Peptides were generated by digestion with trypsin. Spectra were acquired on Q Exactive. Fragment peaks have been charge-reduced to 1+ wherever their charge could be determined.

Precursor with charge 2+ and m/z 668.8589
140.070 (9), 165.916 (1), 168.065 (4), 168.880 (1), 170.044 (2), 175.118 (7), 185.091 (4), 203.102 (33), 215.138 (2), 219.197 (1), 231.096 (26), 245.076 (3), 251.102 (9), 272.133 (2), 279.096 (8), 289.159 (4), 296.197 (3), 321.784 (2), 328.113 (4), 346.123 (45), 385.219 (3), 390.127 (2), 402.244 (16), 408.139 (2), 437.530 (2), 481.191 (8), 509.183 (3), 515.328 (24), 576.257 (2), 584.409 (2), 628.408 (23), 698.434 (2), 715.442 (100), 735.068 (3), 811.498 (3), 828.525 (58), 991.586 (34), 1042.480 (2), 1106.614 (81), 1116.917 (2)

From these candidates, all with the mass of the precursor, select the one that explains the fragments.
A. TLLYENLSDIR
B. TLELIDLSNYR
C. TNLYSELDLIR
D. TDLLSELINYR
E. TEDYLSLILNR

The peptide is TEDYLSLILNR (E). b and y ions with a match: 2 for A, 2 for B, 1 for C, 1 for D and 12 for E.

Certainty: 0.99
Explained peaks:
- 715.442: y_6
- 1106.614: y_9
- 828.525: y_7
- 346.123: b_3
- 991.586: y_8
- 203.102: a_2
- 231.096: b_2
- 515.328: y_4
- 628.408: y_5
- 402.244: y_3
- 251.102: int(DY-28)
- 481.191: a_4
- 279.096: int(DY)
- 175.118: y_1
- 289.159: y_2
- 328.113: b_3-18
- 245.076: int(ED)
- 509.183: b_4
- 385.219: y_3-17
- 811.498: y_7-17
- 272.133: y_2-17
- 408.139: int(EDY)
- 390.127: int(EDY-18)